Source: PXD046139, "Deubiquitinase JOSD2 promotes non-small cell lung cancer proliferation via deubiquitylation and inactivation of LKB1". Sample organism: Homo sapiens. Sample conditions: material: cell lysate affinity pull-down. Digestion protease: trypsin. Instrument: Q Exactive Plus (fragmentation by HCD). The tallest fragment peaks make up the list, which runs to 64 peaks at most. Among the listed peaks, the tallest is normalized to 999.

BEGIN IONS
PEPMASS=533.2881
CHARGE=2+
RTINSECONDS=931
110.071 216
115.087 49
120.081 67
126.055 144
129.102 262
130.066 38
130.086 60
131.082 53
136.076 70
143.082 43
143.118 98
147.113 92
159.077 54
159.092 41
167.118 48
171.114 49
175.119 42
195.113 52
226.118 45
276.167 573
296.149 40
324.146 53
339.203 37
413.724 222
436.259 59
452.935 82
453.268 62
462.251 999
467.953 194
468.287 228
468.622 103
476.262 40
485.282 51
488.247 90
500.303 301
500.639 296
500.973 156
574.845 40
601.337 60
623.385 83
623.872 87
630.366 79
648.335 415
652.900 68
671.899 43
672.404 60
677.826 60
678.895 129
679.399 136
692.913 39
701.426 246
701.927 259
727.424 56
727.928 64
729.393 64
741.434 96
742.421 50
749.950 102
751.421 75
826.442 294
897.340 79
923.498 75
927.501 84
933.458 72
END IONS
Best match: AAPPQIPDTR
Conf.: 0.99
Mods: none | Chemical formula: C46H76N14O15 | Theoretical neutral mass: 1064.5615 Da | Precursor mass error: +0.2 ppm | Intensity explained: 38%
Assigned peaks: a2 = 115.087; b2 = 143.082; y1 = 175.119; y2 = 276.167; PQI internal = 339.203; y7(2+) = 413.724; PPQI internal = 436.259; y8(2+) = 462.251; y4 = 488.247; y5 = 601.337; PPQIPD internal = 648.335; y6 = 729.393; y7 = 826.442; y8 = 923.498